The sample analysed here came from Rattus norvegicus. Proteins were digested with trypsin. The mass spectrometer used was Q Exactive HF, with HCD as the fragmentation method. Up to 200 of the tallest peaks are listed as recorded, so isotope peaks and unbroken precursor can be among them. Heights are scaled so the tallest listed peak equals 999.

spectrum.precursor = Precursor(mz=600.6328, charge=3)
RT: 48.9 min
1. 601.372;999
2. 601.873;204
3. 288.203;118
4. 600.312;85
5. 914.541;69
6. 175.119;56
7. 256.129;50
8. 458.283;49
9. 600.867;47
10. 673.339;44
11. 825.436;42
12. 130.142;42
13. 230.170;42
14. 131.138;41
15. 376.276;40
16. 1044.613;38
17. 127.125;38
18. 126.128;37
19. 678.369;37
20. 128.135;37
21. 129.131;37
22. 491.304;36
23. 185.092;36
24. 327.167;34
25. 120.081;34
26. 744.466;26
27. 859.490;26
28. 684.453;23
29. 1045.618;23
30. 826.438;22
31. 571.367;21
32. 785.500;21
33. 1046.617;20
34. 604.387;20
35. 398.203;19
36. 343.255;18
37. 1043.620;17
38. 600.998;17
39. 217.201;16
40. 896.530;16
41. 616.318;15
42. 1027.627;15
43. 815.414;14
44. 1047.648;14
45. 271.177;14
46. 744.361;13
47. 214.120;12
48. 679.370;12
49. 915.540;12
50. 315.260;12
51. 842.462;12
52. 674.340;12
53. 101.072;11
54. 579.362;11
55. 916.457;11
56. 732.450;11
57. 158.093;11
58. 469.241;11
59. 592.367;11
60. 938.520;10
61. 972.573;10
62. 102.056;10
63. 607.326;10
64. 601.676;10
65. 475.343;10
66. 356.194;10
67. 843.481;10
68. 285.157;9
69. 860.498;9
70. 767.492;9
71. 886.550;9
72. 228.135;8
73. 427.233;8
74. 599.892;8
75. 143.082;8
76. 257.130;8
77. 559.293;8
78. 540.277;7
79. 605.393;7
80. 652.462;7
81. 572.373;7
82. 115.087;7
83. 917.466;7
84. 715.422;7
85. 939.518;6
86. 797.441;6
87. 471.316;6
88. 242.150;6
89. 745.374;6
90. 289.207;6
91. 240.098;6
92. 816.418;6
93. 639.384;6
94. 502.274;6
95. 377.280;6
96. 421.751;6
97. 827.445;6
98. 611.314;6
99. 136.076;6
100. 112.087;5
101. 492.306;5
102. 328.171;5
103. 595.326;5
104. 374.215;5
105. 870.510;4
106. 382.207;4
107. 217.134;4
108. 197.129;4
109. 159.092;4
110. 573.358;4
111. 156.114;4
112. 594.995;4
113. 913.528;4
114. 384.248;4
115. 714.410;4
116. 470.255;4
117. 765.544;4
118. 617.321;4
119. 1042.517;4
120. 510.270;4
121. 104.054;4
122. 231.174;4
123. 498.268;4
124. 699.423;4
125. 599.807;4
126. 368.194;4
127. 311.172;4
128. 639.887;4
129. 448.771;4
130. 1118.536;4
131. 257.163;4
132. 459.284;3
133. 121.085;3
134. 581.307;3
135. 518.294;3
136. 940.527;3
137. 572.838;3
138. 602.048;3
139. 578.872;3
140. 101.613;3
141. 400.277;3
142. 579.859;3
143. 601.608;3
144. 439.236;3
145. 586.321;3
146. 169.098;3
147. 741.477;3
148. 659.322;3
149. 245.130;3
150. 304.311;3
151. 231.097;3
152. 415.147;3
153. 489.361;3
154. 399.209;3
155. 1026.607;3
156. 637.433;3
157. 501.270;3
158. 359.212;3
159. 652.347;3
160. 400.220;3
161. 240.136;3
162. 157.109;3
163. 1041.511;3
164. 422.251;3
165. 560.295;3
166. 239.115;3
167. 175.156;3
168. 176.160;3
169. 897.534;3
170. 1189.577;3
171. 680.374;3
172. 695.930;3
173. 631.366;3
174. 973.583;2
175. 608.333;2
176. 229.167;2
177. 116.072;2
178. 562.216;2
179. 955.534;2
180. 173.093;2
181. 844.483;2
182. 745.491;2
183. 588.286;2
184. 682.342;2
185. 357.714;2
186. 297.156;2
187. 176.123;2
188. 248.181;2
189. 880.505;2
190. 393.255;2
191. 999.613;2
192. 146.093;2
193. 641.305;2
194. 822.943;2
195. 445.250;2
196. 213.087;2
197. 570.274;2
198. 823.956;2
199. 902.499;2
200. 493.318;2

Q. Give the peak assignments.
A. 175.12 -> y1 +R, 374.22 -> y4 +GAA, 445.25 -> y5 +A, 502.27 -> y6 +G, 559.29 -> y7 +G, 616.32 -> y8 +G, 673.34 -> y9 +G, 815.41 -> y11 +AA, 916.46 -> y12 +T, 1118.54 -> y14 +AM, 1189.58 -> y15 +A, 185.09 -> b2 +[+42.0106]-AA, 256.13 -> b3 +A, 327.17 -> b4 +A, 398.20 -> b5 +A, 469.24 -> b6 +A, 540.28 -> b7 +A, 611.31 -> b8 +A, 157.11 -> y1-H2O, 158.09 -> y1-NH3, 228.14 -> a3, 214.12 -> internal-AAA, 285.16 -> internal-AAAA, 104.05 -> imm M, 112.09 -> imm R-NH3, 126.13 -> reporter, 127.13 -> reporter, 128.14 -> reporter, 129.13 -> reporter, 130.14 -> reporter, 131.14 -> reporter, 176.12 -> y1+i, 257.13 -> b3+i, 328.17 -> b4+i, 399.21 -> b5+i, 560.30 -> y7+i, 617.32 -> y8+i, 674.34 -> y9+i, 816.42 -> y11+i, 917.47 -> y12+i

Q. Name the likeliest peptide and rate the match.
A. [+42.0106]-AAAAAAAAAAMTAAGGGGAGAAR (99%)
Apparently also in the isolation window: [+229.1629]-IDILTELR, 2+, precursor 601.37. Ions: 288.20 -> y2, 458.28 -> b2, 518.29 -> y4, 571.37 -> b3, 684.45 -> b4, 744.47 -> y6, 785.50 -> b5, 859.49 -> y7, 914.54 -> b6, 1027.63 -> b7